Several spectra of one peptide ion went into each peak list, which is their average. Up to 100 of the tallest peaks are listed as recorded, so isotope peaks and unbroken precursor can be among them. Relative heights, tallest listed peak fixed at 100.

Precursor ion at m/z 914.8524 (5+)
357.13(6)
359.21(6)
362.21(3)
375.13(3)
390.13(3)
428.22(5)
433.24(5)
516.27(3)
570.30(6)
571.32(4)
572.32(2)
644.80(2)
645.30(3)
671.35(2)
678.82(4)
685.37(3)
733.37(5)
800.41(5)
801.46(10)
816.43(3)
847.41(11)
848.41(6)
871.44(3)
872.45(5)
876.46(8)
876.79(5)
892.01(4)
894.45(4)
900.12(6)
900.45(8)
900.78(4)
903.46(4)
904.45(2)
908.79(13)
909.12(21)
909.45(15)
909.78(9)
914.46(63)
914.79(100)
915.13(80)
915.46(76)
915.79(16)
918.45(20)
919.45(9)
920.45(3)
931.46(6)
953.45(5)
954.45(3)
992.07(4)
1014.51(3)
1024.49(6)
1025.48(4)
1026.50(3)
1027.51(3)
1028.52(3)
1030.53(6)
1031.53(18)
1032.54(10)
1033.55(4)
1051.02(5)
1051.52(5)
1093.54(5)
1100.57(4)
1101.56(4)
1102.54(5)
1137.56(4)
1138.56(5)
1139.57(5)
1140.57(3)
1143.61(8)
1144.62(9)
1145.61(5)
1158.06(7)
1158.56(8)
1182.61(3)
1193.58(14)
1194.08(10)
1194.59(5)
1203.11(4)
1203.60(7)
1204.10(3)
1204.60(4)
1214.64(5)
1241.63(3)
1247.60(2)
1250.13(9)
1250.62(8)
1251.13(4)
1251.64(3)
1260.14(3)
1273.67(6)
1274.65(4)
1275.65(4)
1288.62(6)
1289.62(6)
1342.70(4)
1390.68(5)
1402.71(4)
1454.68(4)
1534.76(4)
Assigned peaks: y_3 +NTK at 362.21; y_4 +A at 433.24; y_5 +H at 570.30; y_6 +Y at 733.37; y_7 +N at 847.41; y_8 +A at 918.45; y_9 +I at 1031.53; y_9²⁺ at 516.27; y_10 +I at 1144.62; y_11 +E at 1273.67; y_12 +E at 1402.71; y_21²⁺ at 1203.60; y_22²⁺ +L at 1260.14; y_27³⁺ at 1027.51; b_20²⁺ at 1026.50; y_9-NH3 at 1014.51; int. MEE at 390.13; y_7 M+1 at 848.41; y_8 M+1 at 919.45; y_8 M+2 at 920.45; y_9 M+1 at 1032.54; y_9 M+2 at 1033.55; y_10 M+1 at 1145.61; y_21²⁺ M+1 at 1204.10; y_21²⁺ M+2 at 1204.60; y_11 M+1 at 1274.65; y_11 M+2 at 1275.65
Peptide call: ANSSTTTAAEPLKMSYVEGLLSSN[Deamidated]QKDVLMEEIIANYHANTK
Conf.: 85%
Other possibilities: none close
PTMs: deamidation on N24; Chemical formula: C196H317N51O70S2; Calculated monoisotopic mass: 4569.2255 Da; Matched intensity: 19%; Order not shown by the fragments: A1-S15, Y16-L20, S22-M30, N40-K42

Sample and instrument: organism=Escherichia coli. Acquired with HCD fragmentation.